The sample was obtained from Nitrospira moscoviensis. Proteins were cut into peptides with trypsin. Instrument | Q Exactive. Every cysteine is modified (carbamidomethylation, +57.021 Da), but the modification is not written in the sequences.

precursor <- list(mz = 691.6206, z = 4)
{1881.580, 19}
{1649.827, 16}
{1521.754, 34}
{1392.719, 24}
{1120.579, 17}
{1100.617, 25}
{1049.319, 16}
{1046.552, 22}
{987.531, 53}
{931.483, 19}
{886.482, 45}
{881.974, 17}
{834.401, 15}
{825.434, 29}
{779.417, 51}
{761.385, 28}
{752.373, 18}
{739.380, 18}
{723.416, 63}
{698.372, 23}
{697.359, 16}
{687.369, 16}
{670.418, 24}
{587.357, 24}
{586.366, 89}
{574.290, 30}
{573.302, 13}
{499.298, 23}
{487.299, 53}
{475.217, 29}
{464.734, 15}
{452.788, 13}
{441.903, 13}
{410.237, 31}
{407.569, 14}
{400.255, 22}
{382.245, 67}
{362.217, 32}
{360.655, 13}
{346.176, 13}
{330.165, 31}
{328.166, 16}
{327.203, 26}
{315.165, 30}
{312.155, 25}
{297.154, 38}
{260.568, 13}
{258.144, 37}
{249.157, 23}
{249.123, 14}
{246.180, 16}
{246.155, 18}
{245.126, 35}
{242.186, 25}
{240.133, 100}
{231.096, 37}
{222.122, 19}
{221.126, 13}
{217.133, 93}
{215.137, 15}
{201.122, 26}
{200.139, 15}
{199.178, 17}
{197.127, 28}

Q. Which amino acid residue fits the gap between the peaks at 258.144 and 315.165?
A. Difference 57.021, in line with glycine (G) (residue mass 57.021).

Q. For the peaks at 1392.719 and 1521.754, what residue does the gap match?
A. gap=129.035; residue=glutamate (E); residue mass=129.043

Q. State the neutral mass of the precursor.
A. 2762.453 Da, from (m/z − 1.00728) × 4.

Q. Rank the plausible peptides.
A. EKGIPFTEVLKEYELTYHVQLAR
P(correct): 99%

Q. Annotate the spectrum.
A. 240.133: b2-H2O, 217.133: internal PF-CO, 586.366: y5, 723.416: y6, 987.531: y8, 487.299: y4, 779.417: y19^3+, 886.482: y7, 297.154: b3-H2O, 258.144: b2, 231.096: internal TE, 245.126: internal PF, 1521.754: y12, 362.217: y6^2+, 410.237: b4-H2O, 330.165: internal TEV, 315.165: b3, 475.217: internal PFTE, 825.434: y13^2+, 197.127: internal LT-H2O, 761.385: y12^2+, 1100.617: y9, 242.186: internal LK, 312.155: internal TEV-H2O, 1392.719: y11, 1046.552: y17^2+, 246.155: y2, 752.373: y12-H2O^2+, 881.974: y14^2+, 687.369: p-NH3^4+, 328.166: internal PFT-H2O, 215.137: internal LT, 249.123: internal FT, 221.126: internal FT-CO, 346.176: internal PFT

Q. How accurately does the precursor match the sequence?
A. Compared with the calculated m/z (691.6234), the error amounts to -4.0 ppm.

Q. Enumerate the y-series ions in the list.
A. y2, y4, y5, y6, y7, y8, y9, y11, y12, y13, y14, y17 and y19.

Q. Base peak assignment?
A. The annotation at m/z 240.133 is b2-H2O, which stands for the first 2 residues (EK), charge 1+ after loss of water.